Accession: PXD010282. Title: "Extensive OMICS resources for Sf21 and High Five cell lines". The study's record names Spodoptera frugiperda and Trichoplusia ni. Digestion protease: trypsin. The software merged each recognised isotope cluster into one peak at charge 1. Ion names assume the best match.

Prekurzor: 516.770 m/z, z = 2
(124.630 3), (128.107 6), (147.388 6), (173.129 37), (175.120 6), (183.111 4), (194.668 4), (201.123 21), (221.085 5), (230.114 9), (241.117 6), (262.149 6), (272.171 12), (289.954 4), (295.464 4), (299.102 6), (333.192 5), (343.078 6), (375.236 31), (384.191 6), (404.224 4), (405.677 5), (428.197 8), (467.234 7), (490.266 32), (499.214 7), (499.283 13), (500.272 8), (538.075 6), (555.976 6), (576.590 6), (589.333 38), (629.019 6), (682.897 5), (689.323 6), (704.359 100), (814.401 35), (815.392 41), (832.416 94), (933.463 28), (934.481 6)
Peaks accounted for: y1 +R 175.120; y2 +S 262.149; y3 +L 375.236; y4 +D 490.266; y5 +V 589.333; y6 +D 704.359; y7 +Q 832.416; y8 +T 933.463; y8^2 467.234; b2 +VT 201.123; y7-H2O 814.401; y7-NH3 815.392; b2-H2O 183.111; a2 173.129; int(TQ) 230.114
Candidates:
#1 VTQDVDLSR: 99%
Modified residues: none
Molecular formula: C42H73N13O17
Calculated monoisotopic mass: 1031.5247 Da
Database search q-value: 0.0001
Protein match: histone acetyltransferase (LOC113503955, A0A7E5WP24)
Organism: Trichoplusia ni
Measured neutral mass: 1031.525 Da
Residues the ladder does not order: none